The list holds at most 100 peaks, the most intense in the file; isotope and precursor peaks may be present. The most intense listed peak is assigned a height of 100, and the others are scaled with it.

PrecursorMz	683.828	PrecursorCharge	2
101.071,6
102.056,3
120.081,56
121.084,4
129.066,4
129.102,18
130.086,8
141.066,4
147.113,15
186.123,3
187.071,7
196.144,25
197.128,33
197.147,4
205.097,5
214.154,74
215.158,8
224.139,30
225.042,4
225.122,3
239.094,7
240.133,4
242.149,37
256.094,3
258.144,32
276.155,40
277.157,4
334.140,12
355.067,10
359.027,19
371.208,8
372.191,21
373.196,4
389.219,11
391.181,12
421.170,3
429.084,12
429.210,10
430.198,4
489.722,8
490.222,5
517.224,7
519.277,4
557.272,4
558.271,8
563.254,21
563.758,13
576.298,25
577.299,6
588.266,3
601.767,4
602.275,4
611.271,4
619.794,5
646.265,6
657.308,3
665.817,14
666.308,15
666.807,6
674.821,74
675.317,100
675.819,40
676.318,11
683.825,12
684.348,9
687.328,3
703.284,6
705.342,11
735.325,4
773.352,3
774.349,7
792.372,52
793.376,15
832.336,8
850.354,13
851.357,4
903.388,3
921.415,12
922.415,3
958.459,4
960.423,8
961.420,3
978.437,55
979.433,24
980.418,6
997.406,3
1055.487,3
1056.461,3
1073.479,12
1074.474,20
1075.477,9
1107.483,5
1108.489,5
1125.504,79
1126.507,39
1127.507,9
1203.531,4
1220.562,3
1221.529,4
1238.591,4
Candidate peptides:
  QLFGESEGKDEK, confident
Molecular formula: C58H91N15O23
Theoretical neutral mass: 1365.6412 Da
Share of listed intensity explained: 79%
Cleavages seen: 11 of 11
Protein's organism: Bacillus atrophaeus
Measured neutral mass: 1365.641 Da
Fragment annotation: 101.071 [a1], 102.056 [imm(E)], 120.081 [imm(F)], 121.084 [imm(F) M+1], 129.102 [y1-H2O], 130.086 [y1-NH3], 147.113 [y1], 186.123 [internal GK], 187.071 [internal GE], 205.097 [internal FG], 214.154 [a2], 215.158 [a2 M+1], 224.139 [b2-H2O], 225.122 [b2-NH3], 242.149 [b2], 258.144 [y2-H2O], 276.155 [y2], 277.157 [y2 M+1], 334.140 [internal FGE], 371.208 [b3-H2O], 372.191 [b3-NH3], 373.196 [b3-NH3 M+1], 389.219 [b3], 391.181 [y3], 421.170 [internal FGES], 429.210 [b4-NH3], 489.722 [y9++], 490.222 [y9++ M+1], 519.277 [y4], 557.272 [b5-H2O], 563.254 [y10++], 563.758 [y10++ M+1], 576.298 [y5], 577.299 [y5 M+1], 601.767 [b11-H2O++], 619.794 [y11++], 674.821 [precursor-H2O++], 675.317 [precursor-NH3++], 675.819 [precursor-NH3++ M+1], 676.318 [precursor-NH3++ M+2], 683.825 [precursor++], 687.328 [y6-H2O], 705.342 [y6], 773.352 [b7-H2O], 792.372 [y7], 793.376 [y7 M+1], 921.415 [y8], 922.415 [y8 M+1], 958.459 [b9-H2O], 960.423 [y9-H2O], 961.420 [y9-H2O M+1], 978.437 [y9], 979.433 [y9 M+1], 1073.479 [b10-H2O], 1074.474 [b10-NH3], 1075.477 [b10-NH3 M+1], 1125.504 [y10], 1126.507 [y10 M+1], 1127.507 [y10 M+2], 1238.591 [y11]

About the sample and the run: The sample was obtained from Bacillus atrophaeus ATCC 9372. Conditions of this sample: strain: ATCC 9372; material: spores; extract: SDS-PAGE single band, trypsin digest. Digestion of the proteins employed trypsin. Acquisition was done on Q Exactive HF.